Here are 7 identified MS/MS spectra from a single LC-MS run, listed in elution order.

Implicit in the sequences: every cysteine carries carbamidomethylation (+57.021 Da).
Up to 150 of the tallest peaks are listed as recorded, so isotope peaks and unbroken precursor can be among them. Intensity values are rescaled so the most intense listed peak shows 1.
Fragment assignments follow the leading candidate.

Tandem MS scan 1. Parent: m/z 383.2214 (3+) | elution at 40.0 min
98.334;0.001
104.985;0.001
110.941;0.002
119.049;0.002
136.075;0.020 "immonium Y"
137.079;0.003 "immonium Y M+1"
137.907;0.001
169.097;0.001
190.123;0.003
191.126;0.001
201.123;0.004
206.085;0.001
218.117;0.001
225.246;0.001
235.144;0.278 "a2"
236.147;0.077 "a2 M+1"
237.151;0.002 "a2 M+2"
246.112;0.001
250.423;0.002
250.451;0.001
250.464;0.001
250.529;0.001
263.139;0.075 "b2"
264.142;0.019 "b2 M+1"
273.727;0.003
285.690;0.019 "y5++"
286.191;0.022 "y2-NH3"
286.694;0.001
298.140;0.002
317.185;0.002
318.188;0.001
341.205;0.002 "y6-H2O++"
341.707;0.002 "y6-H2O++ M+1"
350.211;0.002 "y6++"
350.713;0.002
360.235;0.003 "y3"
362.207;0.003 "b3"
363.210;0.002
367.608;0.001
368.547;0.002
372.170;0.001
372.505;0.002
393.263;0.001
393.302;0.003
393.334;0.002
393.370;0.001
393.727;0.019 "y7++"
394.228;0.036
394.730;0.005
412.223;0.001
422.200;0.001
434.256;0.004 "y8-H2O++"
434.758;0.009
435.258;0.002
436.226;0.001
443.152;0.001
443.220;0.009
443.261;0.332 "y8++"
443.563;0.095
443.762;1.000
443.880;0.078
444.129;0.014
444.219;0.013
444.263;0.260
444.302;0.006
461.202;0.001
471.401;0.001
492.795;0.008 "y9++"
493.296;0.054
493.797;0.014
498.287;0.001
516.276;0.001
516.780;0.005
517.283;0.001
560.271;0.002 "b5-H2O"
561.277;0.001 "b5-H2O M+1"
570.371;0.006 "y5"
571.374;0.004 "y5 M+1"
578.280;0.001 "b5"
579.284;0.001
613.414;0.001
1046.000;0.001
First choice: YVVSEPLGRK - 90%

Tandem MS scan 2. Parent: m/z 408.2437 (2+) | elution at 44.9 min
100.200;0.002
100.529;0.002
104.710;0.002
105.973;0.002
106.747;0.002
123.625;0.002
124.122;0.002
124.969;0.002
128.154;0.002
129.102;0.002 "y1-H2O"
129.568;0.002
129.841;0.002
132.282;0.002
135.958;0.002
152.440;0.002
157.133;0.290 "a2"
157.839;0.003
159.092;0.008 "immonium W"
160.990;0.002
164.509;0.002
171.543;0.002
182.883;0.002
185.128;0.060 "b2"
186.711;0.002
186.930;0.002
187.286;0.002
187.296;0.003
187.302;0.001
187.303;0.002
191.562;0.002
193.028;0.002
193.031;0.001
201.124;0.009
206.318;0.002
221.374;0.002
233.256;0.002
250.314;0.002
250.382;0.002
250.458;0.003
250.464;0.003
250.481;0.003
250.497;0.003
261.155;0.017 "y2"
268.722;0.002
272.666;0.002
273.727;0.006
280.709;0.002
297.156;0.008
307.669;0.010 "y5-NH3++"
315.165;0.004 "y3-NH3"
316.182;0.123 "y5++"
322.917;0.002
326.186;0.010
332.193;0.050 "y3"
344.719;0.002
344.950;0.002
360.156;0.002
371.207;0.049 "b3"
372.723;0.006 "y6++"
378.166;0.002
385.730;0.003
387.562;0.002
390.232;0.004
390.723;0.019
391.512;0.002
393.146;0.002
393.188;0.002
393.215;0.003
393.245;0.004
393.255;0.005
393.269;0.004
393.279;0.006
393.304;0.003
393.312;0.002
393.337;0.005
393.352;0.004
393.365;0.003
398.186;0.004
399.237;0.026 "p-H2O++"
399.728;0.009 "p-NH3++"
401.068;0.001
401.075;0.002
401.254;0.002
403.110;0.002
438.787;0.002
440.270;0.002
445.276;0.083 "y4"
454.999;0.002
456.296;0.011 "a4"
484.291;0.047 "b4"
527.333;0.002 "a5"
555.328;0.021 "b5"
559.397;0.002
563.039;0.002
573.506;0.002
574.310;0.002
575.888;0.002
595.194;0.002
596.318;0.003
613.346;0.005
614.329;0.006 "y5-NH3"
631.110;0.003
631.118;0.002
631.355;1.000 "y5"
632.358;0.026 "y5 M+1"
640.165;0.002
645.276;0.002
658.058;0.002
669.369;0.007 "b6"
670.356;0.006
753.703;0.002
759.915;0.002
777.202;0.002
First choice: AIWIANK - 98%

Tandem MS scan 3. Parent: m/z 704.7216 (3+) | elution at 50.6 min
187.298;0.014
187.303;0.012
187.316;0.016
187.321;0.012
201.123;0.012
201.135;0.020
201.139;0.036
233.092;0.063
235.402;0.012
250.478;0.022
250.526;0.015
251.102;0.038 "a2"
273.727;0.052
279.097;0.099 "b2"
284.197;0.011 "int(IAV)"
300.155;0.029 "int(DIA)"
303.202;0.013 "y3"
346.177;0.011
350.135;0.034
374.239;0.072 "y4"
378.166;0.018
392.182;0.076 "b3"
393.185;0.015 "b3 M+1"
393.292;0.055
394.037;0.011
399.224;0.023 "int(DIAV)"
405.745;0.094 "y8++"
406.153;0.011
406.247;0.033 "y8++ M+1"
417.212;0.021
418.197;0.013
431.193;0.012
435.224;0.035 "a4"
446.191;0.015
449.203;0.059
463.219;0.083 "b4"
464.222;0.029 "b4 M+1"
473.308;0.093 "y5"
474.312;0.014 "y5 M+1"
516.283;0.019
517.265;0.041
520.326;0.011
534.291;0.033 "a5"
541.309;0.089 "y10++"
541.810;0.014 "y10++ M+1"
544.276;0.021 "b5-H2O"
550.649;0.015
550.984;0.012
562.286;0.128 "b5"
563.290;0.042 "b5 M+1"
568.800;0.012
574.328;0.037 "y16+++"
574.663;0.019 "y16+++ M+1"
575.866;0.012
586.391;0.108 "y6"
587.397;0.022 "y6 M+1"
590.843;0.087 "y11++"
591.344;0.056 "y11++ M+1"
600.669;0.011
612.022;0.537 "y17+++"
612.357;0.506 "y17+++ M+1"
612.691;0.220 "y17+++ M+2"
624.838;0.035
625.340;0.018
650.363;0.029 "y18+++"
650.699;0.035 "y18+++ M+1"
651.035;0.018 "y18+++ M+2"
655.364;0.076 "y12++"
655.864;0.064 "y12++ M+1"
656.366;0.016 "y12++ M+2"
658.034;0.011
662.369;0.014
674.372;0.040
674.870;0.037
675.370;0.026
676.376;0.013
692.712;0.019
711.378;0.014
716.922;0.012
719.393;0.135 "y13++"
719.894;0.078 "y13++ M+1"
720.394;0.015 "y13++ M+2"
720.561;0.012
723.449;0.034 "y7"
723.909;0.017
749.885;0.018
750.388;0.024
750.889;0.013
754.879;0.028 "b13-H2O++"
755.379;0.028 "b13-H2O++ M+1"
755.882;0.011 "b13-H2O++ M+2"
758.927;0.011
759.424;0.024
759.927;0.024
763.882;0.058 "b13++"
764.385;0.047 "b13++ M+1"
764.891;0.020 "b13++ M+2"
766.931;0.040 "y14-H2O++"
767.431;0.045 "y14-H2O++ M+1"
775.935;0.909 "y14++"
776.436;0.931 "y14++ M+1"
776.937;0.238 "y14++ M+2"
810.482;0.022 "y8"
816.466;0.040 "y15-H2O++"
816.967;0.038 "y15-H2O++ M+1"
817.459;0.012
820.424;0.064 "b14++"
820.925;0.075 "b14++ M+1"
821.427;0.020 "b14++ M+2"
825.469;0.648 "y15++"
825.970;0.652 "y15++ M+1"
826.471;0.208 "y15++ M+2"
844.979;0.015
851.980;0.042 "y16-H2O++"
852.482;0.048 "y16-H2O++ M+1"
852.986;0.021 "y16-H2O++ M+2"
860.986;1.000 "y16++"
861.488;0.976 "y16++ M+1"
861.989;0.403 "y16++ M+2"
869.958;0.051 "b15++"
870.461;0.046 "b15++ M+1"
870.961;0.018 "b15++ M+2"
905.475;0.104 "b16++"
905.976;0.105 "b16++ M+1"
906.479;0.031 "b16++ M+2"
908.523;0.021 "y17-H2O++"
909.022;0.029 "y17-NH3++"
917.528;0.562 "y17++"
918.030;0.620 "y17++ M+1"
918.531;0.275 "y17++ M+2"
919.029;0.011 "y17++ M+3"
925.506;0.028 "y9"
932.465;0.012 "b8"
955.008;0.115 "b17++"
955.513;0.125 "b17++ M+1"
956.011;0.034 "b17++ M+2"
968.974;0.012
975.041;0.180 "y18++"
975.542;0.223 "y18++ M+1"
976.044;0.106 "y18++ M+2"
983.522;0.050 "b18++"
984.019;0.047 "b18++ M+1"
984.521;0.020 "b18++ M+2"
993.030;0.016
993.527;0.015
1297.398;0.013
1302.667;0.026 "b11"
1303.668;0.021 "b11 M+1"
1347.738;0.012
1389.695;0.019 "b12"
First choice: YDIAVIQEVRDSHLVAVGK - 99%

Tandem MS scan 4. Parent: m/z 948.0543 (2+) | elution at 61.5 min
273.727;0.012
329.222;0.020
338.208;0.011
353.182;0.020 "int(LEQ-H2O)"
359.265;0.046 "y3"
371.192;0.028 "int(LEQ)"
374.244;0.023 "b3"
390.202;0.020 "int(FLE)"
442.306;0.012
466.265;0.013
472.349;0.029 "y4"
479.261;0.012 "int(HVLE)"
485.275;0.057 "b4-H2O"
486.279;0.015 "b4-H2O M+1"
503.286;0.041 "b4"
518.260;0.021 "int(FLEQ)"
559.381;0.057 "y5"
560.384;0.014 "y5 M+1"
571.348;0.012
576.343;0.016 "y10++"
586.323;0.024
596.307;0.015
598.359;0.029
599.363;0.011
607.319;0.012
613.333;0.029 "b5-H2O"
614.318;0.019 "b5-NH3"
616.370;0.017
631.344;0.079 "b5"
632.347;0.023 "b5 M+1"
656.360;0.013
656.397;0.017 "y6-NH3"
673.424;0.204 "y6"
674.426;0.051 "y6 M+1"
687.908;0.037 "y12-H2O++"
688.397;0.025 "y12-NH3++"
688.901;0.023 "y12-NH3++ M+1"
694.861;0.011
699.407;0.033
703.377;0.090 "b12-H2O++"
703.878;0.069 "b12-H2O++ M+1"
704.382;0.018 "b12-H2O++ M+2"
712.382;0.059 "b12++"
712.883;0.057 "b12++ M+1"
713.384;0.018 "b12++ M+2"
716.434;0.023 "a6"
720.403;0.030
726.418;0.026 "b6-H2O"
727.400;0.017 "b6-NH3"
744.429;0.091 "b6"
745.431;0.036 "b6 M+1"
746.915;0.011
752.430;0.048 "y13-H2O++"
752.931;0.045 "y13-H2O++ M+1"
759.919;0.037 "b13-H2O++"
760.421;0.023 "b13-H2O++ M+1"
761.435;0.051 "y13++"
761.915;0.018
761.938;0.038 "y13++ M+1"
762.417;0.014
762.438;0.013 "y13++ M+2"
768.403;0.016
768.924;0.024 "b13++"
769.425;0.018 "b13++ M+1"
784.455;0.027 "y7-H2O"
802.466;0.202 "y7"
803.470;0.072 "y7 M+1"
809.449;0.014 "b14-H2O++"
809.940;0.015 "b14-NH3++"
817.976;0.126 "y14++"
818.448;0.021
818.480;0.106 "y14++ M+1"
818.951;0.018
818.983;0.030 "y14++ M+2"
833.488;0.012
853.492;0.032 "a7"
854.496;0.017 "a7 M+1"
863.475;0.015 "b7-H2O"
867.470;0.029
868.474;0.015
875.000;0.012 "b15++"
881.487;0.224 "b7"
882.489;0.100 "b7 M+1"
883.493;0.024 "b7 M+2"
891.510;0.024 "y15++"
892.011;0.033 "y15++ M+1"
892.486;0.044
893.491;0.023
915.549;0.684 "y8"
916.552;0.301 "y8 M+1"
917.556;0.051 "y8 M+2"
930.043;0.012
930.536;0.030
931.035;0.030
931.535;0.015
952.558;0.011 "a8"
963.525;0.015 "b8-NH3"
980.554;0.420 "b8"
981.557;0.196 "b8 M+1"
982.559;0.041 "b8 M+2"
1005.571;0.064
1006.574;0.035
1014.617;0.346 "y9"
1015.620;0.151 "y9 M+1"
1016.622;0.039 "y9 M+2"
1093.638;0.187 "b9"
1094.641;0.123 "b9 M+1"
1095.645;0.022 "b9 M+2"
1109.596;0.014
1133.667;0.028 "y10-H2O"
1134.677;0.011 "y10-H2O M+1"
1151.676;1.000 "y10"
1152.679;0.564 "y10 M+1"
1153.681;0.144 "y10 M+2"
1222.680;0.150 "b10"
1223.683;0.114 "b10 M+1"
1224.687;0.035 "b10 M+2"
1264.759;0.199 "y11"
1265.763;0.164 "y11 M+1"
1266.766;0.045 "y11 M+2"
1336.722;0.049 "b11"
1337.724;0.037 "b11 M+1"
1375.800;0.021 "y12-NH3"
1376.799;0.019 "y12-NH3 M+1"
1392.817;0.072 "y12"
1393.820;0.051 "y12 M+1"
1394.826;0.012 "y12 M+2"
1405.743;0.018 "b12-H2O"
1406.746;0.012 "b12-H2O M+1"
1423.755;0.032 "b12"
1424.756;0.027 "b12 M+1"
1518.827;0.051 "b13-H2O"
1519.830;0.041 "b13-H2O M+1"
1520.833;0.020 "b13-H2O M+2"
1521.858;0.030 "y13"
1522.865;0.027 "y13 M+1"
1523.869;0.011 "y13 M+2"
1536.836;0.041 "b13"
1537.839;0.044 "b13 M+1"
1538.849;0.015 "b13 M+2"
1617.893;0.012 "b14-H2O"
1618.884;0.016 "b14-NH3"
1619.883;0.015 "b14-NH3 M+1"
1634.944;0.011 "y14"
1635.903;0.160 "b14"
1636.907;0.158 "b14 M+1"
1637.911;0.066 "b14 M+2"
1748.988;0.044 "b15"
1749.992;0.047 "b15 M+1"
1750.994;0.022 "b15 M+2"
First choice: LFLEQIHVLENSLVLK - 99%

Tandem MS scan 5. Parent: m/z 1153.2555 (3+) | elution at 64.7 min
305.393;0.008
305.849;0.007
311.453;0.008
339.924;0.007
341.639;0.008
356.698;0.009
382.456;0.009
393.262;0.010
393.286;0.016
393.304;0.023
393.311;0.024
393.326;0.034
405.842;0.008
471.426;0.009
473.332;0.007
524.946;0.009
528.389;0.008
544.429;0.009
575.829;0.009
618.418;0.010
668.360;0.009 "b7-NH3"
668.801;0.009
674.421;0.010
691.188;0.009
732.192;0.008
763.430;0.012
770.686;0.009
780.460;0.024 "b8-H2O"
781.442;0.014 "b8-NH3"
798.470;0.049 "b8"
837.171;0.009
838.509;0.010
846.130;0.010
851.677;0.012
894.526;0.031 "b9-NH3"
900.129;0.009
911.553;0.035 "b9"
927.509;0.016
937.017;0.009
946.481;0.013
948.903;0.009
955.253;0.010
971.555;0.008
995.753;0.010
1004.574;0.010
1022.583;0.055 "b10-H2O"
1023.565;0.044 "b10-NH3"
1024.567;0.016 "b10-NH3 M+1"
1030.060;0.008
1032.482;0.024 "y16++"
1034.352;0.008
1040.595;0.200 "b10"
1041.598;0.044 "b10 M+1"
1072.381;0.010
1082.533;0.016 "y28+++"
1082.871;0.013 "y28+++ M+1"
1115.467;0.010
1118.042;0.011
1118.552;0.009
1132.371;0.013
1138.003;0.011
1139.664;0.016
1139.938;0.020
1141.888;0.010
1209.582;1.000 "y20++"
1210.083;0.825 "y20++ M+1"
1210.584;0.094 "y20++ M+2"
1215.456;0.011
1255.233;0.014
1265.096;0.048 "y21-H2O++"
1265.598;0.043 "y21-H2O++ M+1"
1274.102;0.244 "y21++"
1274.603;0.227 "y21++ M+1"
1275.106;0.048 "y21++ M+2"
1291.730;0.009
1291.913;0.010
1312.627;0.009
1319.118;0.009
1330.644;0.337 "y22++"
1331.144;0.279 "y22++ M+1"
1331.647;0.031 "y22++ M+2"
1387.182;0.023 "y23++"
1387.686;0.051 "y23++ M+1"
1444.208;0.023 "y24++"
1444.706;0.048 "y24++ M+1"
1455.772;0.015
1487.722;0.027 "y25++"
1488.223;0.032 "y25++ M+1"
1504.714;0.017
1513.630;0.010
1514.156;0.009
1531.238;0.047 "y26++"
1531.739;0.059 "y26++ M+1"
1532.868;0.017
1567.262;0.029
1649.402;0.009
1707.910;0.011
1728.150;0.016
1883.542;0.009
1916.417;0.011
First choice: VLIASSNLLEPSGITIDYLTDTLYWCDTKR - 90%

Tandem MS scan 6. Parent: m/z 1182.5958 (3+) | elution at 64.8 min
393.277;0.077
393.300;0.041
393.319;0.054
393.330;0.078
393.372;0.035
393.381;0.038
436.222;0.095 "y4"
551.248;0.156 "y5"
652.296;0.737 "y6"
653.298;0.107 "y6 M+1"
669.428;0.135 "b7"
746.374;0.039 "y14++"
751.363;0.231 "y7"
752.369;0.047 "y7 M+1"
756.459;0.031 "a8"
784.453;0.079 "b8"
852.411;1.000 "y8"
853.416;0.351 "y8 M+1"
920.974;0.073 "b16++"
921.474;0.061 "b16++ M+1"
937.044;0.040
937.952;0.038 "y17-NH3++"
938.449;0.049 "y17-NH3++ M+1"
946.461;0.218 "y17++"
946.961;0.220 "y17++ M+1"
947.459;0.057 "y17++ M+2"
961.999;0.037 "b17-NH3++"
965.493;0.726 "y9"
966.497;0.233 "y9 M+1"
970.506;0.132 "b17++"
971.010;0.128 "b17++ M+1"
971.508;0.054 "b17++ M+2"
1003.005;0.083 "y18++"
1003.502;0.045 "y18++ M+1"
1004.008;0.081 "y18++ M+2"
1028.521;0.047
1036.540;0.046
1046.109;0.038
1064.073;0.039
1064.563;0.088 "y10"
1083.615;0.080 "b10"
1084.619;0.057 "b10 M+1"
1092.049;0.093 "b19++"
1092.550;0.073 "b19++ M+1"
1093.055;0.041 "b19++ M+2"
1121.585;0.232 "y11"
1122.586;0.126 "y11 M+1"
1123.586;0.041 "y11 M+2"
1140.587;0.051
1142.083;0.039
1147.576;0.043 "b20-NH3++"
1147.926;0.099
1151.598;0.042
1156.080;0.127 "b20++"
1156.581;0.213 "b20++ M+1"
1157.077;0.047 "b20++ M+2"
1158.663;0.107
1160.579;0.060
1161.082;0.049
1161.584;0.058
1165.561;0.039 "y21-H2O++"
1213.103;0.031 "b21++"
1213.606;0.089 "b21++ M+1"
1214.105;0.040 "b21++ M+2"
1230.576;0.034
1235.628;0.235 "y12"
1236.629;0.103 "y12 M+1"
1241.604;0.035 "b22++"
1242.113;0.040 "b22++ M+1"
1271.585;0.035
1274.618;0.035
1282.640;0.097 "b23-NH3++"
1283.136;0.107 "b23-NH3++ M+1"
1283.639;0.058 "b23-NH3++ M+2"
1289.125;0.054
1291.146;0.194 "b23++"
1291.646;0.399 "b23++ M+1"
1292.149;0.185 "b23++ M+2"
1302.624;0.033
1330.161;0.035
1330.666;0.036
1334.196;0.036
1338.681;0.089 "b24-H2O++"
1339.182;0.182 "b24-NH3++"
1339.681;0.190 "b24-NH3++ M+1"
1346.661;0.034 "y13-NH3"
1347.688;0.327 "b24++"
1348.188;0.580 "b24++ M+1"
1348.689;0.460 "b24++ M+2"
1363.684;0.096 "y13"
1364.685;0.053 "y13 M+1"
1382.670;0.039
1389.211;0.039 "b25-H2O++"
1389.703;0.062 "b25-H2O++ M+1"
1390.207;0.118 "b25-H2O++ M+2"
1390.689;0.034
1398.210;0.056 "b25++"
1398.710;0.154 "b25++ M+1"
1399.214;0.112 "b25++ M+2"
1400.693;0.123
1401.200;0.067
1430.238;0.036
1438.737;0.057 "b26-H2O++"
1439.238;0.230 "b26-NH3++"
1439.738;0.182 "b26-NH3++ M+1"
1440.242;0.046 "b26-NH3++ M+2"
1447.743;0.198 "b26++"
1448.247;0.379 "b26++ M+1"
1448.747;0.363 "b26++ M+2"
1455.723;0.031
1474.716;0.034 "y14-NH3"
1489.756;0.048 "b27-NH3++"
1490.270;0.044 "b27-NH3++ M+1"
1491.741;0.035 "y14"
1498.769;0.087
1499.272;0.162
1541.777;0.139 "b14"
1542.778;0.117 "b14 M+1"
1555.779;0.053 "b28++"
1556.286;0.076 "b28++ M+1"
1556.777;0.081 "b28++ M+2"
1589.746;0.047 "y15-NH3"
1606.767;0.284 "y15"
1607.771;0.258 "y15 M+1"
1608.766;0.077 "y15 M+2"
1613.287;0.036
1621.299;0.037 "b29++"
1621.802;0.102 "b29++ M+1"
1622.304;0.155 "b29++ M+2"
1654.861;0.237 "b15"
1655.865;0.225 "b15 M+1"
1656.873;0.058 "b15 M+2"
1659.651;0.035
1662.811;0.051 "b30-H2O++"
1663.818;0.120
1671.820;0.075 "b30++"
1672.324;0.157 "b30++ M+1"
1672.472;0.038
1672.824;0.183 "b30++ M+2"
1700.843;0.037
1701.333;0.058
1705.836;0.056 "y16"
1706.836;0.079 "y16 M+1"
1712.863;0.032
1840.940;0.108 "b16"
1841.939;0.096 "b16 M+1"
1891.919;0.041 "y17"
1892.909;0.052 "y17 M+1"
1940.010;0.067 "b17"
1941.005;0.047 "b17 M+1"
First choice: KVSGLAIDWIDDEVLWVDQQNGVITVTDMTGK - 99%

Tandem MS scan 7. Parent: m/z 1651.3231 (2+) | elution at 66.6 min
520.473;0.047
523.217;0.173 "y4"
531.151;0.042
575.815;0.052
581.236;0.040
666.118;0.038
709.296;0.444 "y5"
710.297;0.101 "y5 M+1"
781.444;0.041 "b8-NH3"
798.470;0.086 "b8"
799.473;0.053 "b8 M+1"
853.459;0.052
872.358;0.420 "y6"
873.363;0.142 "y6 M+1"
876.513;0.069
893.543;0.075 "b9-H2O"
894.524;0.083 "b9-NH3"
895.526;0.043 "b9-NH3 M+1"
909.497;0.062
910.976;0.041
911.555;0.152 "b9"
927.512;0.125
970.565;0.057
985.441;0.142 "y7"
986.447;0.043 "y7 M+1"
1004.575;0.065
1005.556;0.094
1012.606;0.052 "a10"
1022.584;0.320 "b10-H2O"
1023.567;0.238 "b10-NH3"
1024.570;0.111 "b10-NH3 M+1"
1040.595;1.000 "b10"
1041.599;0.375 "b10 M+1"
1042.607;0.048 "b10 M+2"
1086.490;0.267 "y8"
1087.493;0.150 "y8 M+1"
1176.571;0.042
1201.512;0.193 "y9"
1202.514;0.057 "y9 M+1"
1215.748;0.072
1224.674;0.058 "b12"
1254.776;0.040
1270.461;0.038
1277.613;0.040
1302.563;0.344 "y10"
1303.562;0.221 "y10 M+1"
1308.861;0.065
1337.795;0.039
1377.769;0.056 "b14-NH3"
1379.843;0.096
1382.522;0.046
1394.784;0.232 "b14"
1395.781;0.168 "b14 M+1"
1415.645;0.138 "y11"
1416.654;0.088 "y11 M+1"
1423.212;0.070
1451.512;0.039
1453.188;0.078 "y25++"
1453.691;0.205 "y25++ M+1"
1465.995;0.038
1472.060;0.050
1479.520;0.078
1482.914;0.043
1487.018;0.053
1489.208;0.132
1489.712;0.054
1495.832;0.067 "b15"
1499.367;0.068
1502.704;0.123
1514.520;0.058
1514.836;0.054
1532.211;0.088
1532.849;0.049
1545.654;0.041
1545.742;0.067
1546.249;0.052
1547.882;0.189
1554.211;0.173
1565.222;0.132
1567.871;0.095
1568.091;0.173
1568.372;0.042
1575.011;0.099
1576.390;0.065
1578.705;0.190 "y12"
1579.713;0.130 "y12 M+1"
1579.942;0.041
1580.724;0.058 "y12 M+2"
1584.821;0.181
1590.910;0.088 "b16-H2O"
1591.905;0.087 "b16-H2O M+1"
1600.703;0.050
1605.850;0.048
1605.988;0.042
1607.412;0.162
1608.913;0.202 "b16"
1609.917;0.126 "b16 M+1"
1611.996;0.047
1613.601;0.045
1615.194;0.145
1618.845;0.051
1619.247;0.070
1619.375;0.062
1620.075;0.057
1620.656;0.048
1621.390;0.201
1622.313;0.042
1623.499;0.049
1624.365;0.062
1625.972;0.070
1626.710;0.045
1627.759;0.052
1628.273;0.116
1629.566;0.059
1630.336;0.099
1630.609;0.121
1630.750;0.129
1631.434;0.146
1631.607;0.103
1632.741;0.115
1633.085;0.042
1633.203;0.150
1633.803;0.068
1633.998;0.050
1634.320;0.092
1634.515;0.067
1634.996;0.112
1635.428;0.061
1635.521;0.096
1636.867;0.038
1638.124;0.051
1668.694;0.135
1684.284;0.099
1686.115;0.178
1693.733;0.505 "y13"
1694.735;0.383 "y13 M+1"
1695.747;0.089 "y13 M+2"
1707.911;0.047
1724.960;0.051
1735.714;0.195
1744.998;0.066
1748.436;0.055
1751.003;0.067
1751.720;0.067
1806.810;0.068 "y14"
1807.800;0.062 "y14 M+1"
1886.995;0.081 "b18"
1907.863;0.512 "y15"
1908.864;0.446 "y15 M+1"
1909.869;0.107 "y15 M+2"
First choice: VLIASSNLLEPSGITIDYLTDTLYWCDTK - 90%

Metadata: Organism(s): Mus musculus. Urinary exosomes from five humanized sickle cell disease (Townes) mice were compared at 2 months (no albuminuria) and 4 months (albuminuria) of age. The aim was to find proteins whose excretion rises with albuminuria as candidate biomarkers of sickle nephropathy. Each sample was run in triplicate with label-free quantitation. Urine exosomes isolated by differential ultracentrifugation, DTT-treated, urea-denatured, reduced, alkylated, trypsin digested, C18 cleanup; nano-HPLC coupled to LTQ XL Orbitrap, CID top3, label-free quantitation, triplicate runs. The sample: genotype: humanized sickle cell disease (Townes); material: urinary exosomes. The proteins had been digested by trypsin. The data were collected using CID fragmentation.